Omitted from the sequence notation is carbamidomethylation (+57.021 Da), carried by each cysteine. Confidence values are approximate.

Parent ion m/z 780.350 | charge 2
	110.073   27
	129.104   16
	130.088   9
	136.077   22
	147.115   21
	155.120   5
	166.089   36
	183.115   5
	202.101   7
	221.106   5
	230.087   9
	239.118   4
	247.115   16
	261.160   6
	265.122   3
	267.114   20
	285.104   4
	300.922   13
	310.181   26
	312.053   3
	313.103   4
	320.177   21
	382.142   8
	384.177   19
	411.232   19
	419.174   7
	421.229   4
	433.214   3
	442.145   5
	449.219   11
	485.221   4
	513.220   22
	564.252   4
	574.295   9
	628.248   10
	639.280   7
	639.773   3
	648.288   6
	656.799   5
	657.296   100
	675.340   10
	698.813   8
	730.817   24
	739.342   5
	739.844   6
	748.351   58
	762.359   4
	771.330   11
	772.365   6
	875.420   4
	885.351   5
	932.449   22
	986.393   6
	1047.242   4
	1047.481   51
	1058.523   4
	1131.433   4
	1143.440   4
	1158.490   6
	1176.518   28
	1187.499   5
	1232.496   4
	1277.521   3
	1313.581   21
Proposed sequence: VM[Oxidation]HEN[Deamidated]GAETYTYK (confidence 99%)
Modified residues: oxidation on M2 and deamidation on N5 | Chemical formula: C67H98N16O25S | Calculated mass: 1558.6610 Da | Cleavages seen: 11 of 12 | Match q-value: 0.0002 | Protein match: Dihydrolipoyl dehydrogenase (lpdA, A0A1D2LH46) | Protein positions: 129-141 | Protein's organism: Brochothrix thermosphacta | Precursor neutral mass: 1558.685 Da | Order taken from the database: A7-E8
Fragment matches: 147.115 y1, 310.181 y2, 411.232 y3, 574.295 y4, 675.340 y5, 875.420 y7, 932.449 y8, 1047.481 y9, 1176.518 y10, 1313.581 y11, 657.296 y11++, 730.817 y12++, 247.115 b2, 384.177 b3, 513.220 b4, 628.248 b5, 885.351 b8, 986.393 b9, 129.104 y1-H2O, 130.088 y1-NH3, 648.288 y11-H2O++, 698.813 y12-CH4SO++, 183.115 b2-CH4SO, 320.177 b3-CH4SO, 449.219 b4-CH4SO, 564.252 b5-CH4SO, 1232.496 b11-H2O, 485.221 a4, 748.351 precursor-CH4SO++, 771.330 precursor-H2O++, 239.118 HE-CO internal, 265.122 TY internal, 267.114 HE internal, 285.104 M[Oxidation]H internal, 382.142 HEN[Deamidated] internal, 110.073 H immonium, 136.077 Y immonium

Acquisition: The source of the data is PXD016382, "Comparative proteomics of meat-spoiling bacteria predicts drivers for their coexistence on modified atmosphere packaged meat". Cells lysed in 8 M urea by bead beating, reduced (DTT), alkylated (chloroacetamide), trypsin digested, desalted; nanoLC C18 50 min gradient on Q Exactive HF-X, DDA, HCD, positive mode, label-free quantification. Conditions of this sample: material: bacterial cells; medium: meat simulation medium; time: exponential growth phase. The proteins had been digested by trypsin. Fragmentation by HCD; spectra measured on Q Exactive HF-X.